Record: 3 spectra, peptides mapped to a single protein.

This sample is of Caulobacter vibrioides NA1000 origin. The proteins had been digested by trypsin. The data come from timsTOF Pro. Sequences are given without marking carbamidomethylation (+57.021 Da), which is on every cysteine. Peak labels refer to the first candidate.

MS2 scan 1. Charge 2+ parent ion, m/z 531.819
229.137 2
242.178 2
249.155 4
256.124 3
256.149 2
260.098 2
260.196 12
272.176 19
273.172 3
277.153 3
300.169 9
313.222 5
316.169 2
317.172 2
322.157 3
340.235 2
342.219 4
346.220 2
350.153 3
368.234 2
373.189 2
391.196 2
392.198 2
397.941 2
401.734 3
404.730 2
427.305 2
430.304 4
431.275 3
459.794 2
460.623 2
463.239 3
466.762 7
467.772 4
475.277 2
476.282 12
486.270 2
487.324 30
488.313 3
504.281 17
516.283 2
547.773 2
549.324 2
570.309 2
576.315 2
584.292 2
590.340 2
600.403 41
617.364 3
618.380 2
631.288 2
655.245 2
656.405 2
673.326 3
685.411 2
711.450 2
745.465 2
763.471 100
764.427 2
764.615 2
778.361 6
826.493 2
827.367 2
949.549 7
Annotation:
260.196,y2 +IK
430.304,y4 +GI
487.324,y5 +G
600.403,y6 +I
763.471,y7 +Y
949.549,y8 +W
475.277,y8 2+
300.169,b2 +LW
463.239,b3 +Y
576.315,b4 +I
466.762,y8-NH3 2+
272.176,a2
277.153,int(YI)
391.196,int(YIGG)
Peptide: LWYIGGIIK (prob. 99%)

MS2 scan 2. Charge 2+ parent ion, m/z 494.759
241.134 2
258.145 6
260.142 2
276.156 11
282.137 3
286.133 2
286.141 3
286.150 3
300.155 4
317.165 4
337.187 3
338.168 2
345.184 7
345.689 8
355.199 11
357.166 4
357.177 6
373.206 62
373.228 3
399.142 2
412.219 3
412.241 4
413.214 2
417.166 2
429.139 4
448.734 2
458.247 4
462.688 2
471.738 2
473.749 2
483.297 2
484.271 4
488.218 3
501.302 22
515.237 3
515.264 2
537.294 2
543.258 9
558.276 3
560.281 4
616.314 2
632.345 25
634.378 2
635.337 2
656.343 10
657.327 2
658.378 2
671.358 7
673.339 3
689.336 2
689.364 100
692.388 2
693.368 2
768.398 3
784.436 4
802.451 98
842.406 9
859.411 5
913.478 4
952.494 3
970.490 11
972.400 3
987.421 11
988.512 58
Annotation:
276.156,y2 +EK
373.206,y3 +P
501.302,y4 +K
632.345,y5 +M
689.364,y6 +G
345.184,y6 2+
802.451,y7 +L
300.155,b3 +GEL
357.177,b4 +G
488.218,b5 +M
616.314,b6 +K
842.406,b8 +PE
258.145,y2-H2O
355.199,y3-H2O
483.297,y4-H2O
484.271,y4-NH3
671.358,y6-H2O
784.436,y7-H2O
913.478,y8-H2O
988.512,p
260.142,int(MK)
317.165,int(GMK)
Peptide: GELGMKPEK (prob. 99%)

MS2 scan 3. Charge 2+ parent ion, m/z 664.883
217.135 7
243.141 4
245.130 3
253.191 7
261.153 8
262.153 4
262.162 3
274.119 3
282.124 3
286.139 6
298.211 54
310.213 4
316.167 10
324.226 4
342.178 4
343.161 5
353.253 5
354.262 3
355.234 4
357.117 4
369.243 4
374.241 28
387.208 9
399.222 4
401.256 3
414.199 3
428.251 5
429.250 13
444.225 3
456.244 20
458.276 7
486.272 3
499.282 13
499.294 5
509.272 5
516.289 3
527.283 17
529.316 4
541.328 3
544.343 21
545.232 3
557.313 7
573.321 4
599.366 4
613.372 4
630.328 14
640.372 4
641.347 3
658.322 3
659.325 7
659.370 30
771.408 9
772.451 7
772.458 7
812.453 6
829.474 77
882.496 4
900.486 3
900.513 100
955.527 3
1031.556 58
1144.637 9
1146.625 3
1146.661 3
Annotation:
261.153,y2 +NK
374.241,y3 +I
544.343,y5 +GI
659.370,y6 +D
772.458,y7 +L
829.474,y8 +G
900.513,y9 +A
1031.556,y10 +M
516.289,y10 2+
1144.637,y11 +L
298.211,b3 +ALL
429.250,b4 +M
557.313,b6 +AG
955.527,b10
812.453,y8-NH3
882.496,y9-H2O
401.256,a4
529.316,a6
217.135,int(LM-CO)
245.130,int(LM)
286.139,int(GLD)
316.167,int(LMA)
343.161,int(GLDG)
399.222,int(LDGI)
Peptide: ALLMAGLDGIINK (prob. 99%)

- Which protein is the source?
  Glutamine synthetase (glnA, A0A0H3C9D7).

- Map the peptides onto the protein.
  GELGMKPEK (202-210), LWYIGGIIK (296-304), ALLMAGLDGIINK (374-386).

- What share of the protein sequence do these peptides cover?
  They cover 31 of 469 residues (7%).